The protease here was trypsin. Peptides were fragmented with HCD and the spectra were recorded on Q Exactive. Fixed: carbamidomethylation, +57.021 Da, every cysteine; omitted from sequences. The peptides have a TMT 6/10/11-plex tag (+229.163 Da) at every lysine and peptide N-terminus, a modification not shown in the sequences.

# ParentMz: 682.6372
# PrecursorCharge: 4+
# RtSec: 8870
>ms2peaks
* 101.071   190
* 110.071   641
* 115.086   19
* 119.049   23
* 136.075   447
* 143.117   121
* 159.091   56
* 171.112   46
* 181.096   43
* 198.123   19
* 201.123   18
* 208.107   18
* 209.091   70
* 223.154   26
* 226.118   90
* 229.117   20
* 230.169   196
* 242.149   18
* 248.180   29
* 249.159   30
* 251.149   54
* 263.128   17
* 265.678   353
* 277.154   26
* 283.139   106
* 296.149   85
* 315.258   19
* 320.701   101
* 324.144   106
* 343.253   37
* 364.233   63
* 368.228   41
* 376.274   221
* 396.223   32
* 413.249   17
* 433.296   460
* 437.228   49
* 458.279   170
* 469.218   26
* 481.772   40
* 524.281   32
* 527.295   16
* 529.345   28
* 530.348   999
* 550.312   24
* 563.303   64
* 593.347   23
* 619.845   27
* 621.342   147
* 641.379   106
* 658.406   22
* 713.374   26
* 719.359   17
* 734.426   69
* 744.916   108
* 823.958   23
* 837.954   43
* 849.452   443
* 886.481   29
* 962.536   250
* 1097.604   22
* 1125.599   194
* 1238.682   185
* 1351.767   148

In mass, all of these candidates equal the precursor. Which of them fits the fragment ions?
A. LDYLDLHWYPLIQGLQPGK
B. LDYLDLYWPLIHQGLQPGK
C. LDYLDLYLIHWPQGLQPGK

Pick C, LDYLDLYLIHWPQGLQPGK.

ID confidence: firm
Fragment assignments:
101.07 → imm Q
110.07 → imm H
136.08 → imm Y
143.12 → internal GL-CO
159.09 → imm W
171.11 → internal GL
198.12 → internal PQ-CO
201.12 → internal LD-CO
223.15 → internal IH-CO
226.12 → internal PQ
229.12 → internal LD
230.17 → tag ion
242.15 → internal LQ
249.16 → internal YL-CO
251.15 → internal IH
265.68 → y3²⁺
277.15 → internal YL
283.14 → internal PQG
296.15 → internal HW-CO
315.26 → a1
324.14 → internal HW
343.25 → b1
364.23 → internal LIH
376.27 → y1
396.22 → internal PQGL
433.30 → y2
437.23 → internal IHW
458.28 → b2
469.22 → internal WPQG
524.28 → internal PQGLQ
527.30 → internal YLIH
530.35 → y3
550.31 → internal LIHW
593.35 → a3
621.34 → b3
641.38 → y4-NH3
658.41 → y4
734.43 → b4
744.92 → b10²⁺
837.95 → b11²⁺
849.45 → b5
886.48 → b12²⁺
962.54 → b6
1097.60 → a7
1125.60 → b7
1238.68 → b8
1351.77 → b9